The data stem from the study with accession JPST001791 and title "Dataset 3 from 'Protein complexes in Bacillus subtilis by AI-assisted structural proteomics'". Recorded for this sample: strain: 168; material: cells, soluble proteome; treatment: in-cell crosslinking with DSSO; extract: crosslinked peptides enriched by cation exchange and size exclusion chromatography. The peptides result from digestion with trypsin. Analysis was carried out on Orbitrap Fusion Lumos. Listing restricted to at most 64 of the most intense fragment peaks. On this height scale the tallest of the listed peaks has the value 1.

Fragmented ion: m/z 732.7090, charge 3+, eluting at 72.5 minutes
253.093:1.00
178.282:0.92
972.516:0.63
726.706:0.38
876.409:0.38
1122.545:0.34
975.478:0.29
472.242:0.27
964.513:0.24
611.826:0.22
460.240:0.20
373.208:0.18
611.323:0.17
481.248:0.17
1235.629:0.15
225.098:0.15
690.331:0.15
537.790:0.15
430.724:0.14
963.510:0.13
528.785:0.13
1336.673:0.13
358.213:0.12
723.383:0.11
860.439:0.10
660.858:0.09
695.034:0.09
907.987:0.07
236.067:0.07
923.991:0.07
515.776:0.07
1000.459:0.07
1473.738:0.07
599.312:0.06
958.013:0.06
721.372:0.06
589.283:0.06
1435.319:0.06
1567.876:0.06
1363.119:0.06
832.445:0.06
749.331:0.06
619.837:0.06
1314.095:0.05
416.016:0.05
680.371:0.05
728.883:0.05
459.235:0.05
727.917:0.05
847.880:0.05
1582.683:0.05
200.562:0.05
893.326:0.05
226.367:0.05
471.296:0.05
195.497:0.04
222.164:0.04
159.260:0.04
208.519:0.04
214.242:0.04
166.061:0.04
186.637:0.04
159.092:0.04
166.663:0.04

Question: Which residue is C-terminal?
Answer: Lysine (K).

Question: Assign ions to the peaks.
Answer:
373.21,y3
460.24,y4
589.28,y5
690.33,y6
876.41,y7
975.48,y8
1122.55,y9
1235.63,y10
1336.67,y11
1473.74,y12
923.99,y15(2+)
972.52,y16(2+)
253.09,b2
723.38,b6
860.44,b7
430.72,b7(2+)
481.25,b8(2+)
537.79,b9(2+)
611.32,b10(2+)
660.86,b11(2+)
963.51,y16-18(2+)
472.24,b8-18(2+)
528.79,b9-18(2+)
225.10,a2
832.45,a7
726.71,parent-18(3+)
358.21,PLF internal
471.30,PLFI internal
159.09,imm W
611.83,b10(2+) iso1

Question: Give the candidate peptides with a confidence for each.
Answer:
* DHPLFIHTIFVWTESPEK (confident, 99%)

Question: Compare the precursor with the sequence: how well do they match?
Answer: The computed m/z is 732.7090; the error is therefore 0.0 ppm.

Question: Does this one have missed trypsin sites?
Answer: There are none.

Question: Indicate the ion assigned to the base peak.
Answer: m/z 253.093 represents b2, namely the first 2 residues (DH), charge 1+.